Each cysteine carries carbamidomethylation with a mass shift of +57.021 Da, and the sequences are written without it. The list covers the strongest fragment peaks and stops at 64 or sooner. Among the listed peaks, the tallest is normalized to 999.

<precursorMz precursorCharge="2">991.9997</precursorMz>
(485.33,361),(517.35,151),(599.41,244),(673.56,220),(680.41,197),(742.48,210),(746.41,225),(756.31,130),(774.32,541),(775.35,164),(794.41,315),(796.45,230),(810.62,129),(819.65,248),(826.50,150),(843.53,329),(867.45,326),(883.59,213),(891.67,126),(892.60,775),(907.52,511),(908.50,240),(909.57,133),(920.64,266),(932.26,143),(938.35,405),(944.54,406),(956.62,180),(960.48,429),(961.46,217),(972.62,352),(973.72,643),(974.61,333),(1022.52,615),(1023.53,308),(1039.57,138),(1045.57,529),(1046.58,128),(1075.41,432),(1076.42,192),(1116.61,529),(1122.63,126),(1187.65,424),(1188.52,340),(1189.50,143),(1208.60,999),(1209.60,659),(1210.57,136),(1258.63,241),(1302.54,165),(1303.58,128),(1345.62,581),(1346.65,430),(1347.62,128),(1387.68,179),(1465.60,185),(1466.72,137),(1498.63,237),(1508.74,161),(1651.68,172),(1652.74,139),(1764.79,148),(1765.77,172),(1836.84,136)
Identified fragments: 485.33 y4, 599.41 y5 +N, 742.48 y6 +E(+14.02), 843.53 y7 +T, 944.54 y8 +T, 1045.57 y9 +T, 1116.61 y10 +A, 1187.65 y11 +A, 1258.63 y12 +A, 1387.68 y13 +E, 892.60 y17 2+, 956.62 y18 2+ +Q, 796.45 b8, 867.45 b9 +A, 938.35 b10 +A, 1039.57 b11 +T, 1498.63 b15, 1836.84 b18 +PLQ, 826.50 y7-NH3, 883.59 y17-H2O 2+, 1022.52 b11-NH3, 1122.63 b12-H2O, 1023.53 b11-NH3 isotope, 1046.58 y9 isotope, 1188.52 y11 isotope
Top candidate: AQPDLAEAAATTTE(+14.02)NPLQK
Estimated confidence: 0.90
Mods: methylation on E14 | Calculated mass: 1981.9956 Da | Bond coverage: 13 of 18 | Measured neutral mass: 1981.985 Da | Residues the ladder does not order: P3-A6, P16-Q18

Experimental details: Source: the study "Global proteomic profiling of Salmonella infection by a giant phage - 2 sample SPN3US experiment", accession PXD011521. Peptides were produced with trypsin as the protease. The experiment used LTQ Orbitrap Velos as its mass spectrometer. Fragments were measured at unit resolution, so match them within 0.5 m/z.